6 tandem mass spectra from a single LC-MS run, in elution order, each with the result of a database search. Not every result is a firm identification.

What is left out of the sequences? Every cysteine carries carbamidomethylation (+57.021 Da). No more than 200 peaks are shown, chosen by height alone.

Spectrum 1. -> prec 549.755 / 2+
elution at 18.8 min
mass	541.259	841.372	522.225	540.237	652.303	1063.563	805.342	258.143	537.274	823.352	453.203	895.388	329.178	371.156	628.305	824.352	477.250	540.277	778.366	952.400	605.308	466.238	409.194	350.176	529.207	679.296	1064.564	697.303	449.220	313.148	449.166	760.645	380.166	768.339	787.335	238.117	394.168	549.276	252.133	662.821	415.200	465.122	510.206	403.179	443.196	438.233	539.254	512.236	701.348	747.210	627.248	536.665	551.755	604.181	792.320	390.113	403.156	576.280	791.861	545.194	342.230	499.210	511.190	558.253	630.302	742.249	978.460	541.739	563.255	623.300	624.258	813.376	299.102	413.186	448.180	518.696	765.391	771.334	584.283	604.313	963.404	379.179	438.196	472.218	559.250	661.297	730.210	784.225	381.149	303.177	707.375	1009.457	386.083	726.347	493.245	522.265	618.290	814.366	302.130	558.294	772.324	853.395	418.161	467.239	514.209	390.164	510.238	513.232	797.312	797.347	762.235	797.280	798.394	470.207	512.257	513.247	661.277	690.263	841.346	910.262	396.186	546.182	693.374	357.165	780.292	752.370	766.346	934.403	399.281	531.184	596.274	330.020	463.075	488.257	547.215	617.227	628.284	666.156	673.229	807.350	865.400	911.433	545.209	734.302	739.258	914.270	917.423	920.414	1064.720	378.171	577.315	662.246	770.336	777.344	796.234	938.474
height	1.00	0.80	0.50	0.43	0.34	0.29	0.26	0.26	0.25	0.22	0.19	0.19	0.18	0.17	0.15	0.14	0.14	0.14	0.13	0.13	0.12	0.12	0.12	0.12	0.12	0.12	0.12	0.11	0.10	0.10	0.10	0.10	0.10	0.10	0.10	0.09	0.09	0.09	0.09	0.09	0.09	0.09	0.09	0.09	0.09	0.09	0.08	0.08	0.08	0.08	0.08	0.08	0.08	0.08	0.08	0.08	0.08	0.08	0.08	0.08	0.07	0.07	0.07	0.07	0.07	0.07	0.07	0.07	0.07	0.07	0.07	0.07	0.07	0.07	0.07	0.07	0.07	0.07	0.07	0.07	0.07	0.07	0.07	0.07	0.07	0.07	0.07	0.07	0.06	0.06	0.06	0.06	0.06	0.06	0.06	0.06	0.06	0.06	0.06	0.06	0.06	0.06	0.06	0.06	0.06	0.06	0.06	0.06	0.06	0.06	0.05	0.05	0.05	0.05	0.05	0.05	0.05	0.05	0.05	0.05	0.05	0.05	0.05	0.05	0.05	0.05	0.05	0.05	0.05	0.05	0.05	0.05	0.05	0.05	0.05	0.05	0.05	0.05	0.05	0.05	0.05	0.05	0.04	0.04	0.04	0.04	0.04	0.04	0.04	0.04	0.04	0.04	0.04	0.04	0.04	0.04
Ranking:
- GSTGPASPDAPAA (confidence 99%)
Chemical formula: C45H71N13O19
Explained intensity: 27%
Source protein: Protein GrpE (grpE, B8GXP4)
Protein positions: 173-185
Neutral mass: 1097.495 Da
Labelled peaks:
258.14 → y3
313.15 → int. GPAS
329.18 → y4
371.16 → int. ASPD
453.20 → b6-H2O
540.24 → b7-H2O
541.26 → y6
558.25 → b7
628.31 → y7
770.34 → b9
778.37 → y9-H2O
813.38 → a10
823.35 → b10-H2O
824.35 → b10-H2O 13C
841.37 → b10
853.40 → y10
920.41 → b11-H2O
1009.46 → b12

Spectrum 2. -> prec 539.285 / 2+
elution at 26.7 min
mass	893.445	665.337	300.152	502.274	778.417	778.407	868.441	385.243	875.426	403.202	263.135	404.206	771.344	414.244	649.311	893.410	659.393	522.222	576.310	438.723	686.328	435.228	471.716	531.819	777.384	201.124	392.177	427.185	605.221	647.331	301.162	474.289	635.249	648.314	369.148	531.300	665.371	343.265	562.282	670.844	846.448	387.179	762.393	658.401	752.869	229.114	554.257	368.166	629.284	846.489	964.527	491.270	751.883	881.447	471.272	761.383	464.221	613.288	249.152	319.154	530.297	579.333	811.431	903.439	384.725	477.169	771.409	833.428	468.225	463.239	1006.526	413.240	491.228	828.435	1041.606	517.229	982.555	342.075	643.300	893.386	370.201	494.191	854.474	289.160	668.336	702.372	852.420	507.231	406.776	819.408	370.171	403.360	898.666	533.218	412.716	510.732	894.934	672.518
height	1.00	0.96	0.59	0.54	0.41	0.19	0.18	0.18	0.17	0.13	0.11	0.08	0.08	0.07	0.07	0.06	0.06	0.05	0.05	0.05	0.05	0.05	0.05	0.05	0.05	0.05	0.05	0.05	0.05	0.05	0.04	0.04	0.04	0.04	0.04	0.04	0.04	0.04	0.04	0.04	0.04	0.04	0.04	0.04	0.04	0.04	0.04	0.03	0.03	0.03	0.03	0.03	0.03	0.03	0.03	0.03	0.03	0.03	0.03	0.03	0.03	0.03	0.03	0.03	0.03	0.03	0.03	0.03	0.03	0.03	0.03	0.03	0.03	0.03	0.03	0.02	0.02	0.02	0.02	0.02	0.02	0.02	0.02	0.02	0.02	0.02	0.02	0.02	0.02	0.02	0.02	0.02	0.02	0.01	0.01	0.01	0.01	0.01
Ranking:
- AIDIYVNNR (confidence 99%)
Chemical formula: C47H76N14O15
Explained intensity: 57%
Source protein: Flagellar motor switch protein FliN (fliN, Q03593)
Protein positions: 74-82
Neutral mass: 1076.555 Da
Labelled peaks:
289.16 → y2
300.15 → b3
385.24 → a4
392.18 → int. DIY
403.20 → y3
413.24 → b4
502.27 → y4
576.31 → b5
648.31 → y5-NH3
665.34 → y5
761.38 → y6-NH3
771.41 → b7-H2O
778.42 → y6
875.43 → y7-H2O
893.45 → y7
903.44 → b8
1006.53 → y8

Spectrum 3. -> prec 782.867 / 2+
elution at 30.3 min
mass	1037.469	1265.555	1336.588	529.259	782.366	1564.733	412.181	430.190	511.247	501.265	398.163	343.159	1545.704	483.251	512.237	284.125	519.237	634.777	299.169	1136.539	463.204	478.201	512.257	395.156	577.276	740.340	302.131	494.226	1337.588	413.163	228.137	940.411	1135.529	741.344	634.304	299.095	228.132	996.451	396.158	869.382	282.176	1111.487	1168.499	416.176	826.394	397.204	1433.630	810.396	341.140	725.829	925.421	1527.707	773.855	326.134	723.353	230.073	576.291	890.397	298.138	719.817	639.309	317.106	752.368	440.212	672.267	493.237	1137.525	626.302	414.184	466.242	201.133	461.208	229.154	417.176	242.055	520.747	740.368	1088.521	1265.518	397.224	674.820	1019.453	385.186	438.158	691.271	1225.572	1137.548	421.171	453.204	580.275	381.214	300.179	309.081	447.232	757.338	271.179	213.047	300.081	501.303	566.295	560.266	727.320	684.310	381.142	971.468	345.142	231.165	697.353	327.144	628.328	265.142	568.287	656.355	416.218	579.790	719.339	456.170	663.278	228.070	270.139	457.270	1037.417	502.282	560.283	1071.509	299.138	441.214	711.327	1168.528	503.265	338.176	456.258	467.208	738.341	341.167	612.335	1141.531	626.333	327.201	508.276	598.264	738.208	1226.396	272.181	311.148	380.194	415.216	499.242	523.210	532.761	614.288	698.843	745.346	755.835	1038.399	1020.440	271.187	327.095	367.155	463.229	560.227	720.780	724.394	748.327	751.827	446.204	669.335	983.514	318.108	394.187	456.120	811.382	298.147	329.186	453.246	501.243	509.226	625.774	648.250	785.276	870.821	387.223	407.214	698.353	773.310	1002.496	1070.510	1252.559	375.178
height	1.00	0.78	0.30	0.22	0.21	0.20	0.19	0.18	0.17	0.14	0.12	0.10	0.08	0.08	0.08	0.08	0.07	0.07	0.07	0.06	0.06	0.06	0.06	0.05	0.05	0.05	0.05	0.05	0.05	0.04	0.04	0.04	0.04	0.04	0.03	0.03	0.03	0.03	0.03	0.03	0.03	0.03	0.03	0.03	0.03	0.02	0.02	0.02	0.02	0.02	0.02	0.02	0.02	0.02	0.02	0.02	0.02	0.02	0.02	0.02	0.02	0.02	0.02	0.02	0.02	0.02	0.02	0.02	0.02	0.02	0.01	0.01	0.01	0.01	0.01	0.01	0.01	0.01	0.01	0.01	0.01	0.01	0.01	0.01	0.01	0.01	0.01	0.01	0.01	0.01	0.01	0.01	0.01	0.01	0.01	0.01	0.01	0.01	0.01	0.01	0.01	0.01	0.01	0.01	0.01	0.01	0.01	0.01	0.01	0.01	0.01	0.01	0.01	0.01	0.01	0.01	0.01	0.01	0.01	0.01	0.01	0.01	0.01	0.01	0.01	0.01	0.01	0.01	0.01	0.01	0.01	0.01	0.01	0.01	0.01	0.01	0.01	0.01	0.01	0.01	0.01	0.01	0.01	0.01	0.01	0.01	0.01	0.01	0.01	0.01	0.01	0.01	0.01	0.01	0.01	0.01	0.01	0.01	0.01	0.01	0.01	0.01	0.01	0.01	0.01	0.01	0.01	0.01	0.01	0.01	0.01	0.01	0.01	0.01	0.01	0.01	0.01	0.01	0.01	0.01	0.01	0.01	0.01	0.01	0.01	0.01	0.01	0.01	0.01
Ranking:
- AGVAPGDADSFIGACR isolated at M+1 (confidence 99%)
Chemical formula: C65H102N20O23S
Explained intensity: 26%
Source protein: Pyridoxal phosphate homeostasis protein (CCNA_03861, A0A0H3CCP0)
Protein positions: 131-146
Neutral mass: 1563.719 Da (M+1 peak)
Labelled peaks:
228.13 → b3
299.17 → b4
421.17 → int. ADSF
453.25 → b6
456.17 → int. PGDAD
463.20 → y4
576.29 → y5
639.31 → b8
723.35 → y6
738.34 → y15-NH3^2+
773.86 → parent-NH3^2+
782.37 → parent^2+
810.40 → y7
925.42 → y8
996.45 → y9
1111.49 → y10
1168.50 → y11
1265.56 → y12
1336.59 → y13
1337.59 → y13 13C

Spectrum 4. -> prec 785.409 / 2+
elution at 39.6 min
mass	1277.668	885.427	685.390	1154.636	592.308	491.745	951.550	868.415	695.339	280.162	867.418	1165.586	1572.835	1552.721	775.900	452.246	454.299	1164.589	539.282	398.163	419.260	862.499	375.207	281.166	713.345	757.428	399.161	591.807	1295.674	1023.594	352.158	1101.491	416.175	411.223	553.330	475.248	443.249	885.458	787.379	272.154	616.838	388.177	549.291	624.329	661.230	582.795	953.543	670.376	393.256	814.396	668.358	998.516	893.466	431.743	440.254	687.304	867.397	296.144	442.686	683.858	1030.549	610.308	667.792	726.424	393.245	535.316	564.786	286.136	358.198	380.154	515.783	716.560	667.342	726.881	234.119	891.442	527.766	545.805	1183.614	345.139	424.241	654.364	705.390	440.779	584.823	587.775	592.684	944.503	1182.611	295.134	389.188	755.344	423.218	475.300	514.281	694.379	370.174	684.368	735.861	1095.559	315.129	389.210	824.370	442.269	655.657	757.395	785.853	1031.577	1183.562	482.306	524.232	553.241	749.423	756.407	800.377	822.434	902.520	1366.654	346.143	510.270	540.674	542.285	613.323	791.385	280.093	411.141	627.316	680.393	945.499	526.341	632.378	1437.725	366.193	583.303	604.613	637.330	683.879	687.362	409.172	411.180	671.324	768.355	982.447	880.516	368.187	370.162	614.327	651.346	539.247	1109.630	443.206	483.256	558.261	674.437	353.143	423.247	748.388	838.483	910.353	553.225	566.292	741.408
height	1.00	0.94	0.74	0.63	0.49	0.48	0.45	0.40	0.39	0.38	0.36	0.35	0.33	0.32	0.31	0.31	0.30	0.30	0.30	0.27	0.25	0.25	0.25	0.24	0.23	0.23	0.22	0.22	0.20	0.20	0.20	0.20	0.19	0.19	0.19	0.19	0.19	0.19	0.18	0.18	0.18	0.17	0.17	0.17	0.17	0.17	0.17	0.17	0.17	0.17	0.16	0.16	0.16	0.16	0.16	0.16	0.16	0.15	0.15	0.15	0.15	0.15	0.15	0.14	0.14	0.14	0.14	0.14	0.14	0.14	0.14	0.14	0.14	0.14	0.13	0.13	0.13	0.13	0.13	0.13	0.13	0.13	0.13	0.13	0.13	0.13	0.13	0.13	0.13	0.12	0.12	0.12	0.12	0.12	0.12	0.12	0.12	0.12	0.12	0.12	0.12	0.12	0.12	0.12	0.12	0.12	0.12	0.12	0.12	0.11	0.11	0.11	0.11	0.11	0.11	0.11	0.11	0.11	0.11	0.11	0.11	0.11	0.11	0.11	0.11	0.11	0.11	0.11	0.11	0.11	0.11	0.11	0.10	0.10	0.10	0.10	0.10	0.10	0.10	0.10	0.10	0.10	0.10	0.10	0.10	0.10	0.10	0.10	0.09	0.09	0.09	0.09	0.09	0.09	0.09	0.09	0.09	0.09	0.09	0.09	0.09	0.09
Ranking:
- EQSAPLSTAPISIAAN (confidence 99%)
Chemical formula: C67H112N18O25
Explained intensity: 26%
Source protein: TonB-dependent outer membrane receptor (CCNA_01034, A0A0H3C8G9)
Protein positions: 471-486
Neutral mass: 1568.803 Da
Labelled peaks:
345.14 → b3
398.16 → b4-H2O
416.18 → b4
475.25 → y5
553.33 → int. PISIAA
668.36 → y7-NH3
685.39 → y7
695.34 → b7-H2O
713.35 → b7
814.40 → b8
867.42 → b9-H2O
868.42 → b9-NH3
885.43 → b9
944.50 → y10
945.50 → y10 13C
1095.56 → b11
1154.64 → y12
1164.59 → b12-H2O
1165.59 → b12-NH3
1182.61 → b12
1183.61 → b12 13C
1277.67 → b13-H2O
1295.67 → b13

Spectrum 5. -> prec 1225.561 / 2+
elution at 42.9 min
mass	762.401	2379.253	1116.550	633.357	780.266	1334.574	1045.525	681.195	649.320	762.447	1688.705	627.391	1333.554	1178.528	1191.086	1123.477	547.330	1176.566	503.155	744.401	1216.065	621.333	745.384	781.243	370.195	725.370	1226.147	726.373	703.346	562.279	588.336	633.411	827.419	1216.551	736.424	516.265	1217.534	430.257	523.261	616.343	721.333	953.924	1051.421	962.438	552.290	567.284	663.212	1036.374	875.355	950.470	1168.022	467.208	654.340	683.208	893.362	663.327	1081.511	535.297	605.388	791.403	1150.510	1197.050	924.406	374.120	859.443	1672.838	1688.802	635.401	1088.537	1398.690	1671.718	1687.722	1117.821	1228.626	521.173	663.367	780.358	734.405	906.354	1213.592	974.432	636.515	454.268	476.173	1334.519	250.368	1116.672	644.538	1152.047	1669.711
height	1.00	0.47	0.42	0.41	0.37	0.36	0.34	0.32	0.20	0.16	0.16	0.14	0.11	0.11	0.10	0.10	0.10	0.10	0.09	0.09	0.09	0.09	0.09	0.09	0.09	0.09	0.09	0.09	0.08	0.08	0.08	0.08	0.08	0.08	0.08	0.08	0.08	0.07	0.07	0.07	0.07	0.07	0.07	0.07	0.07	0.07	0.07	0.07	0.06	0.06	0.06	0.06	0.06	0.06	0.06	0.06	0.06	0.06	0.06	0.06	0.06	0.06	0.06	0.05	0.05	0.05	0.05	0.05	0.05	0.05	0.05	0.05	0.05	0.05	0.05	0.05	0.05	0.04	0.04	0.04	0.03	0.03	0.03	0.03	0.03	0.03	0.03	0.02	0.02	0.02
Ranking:
- EEAGADDAAAKAAAADASTVTDAASAK isolated at M+1 (confidence 25%)
- anything else (confidence 75%)
Neutral mass: 2449.107 Da (M+1 peak)
Labelled peaks:
562.28 → y6
663.33 → y7
762.40 → y8
950.47 → y10
1216.07 → parent-H2O^2+
1216.55 → parent-NH3^2+
1669.71 → b19-H2O
1672.84 → y19-H2O
1687.72 → b19

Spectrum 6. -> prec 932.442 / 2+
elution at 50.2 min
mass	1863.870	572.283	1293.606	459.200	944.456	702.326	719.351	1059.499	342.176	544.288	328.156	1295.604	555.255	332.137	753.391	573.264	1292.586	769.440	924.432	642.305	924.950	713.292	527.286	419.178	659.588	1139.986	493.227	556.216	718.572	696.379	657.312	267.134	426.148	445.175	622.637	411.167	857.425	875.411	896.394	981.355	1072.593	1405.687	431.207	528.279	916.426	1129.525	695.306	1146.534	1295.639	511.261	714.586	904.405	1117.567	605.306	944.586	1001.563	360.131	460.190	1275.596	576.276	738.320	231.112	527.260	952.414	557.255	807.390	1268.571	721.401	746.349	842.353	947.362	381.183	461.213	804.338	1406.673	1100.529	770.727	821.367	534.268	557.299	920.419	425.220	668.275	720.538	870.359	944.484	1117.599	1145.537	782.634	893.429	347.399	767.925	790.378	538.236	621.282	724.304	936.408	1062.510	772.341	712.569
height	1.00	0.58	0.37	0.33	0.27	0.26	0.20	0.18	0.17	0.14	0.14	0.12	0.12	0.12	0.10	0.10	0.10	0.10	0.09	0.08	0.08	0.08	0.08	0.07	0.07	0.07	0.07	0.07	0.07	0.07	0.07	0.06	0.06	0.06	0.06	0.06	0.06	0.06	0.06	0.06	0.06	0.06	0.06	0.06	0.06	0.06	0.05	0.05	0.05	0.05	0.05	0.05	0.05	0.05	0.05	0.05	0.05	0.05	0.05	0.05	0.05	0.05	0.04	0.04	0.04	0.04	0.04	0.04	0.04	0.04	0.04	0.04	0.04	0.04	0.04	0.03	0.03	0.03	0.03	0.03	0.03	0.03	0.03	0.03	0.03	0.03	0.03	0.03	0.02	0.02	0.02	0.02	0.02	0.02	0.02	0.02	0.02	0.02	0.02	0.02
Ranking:
- MVNNIFSNPSYATMFK (confidence 45%)
- anything else (confidence 55%)
Neutral mass: 1862.869 Da
Labelled peaks:
231.11 → b2
342.18 → int. NNI
425.22 → y3
431.21 → a4
459.20 → b4
544.29 → a5
555.26 → b5-NH3
572.28 → b5
573.26 → y10^2+
702.33 → b6-NH3
719.35 → b6
920.42 → b8
944.46 → y8
1145.54 → y10
1275.60 → y11-NH3
1292.59 → y11
1405.69 → y12
1863.87 → parent

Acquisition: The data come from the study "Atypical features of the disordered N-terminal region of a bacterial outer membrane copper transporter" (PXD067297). Derived from Caulobacter vibrioides NA1000. Recorded for this sample: strain: NA1000; medium: PYE. The sample was digested using trypsin. Mass spectrometer: timsTOF Pro.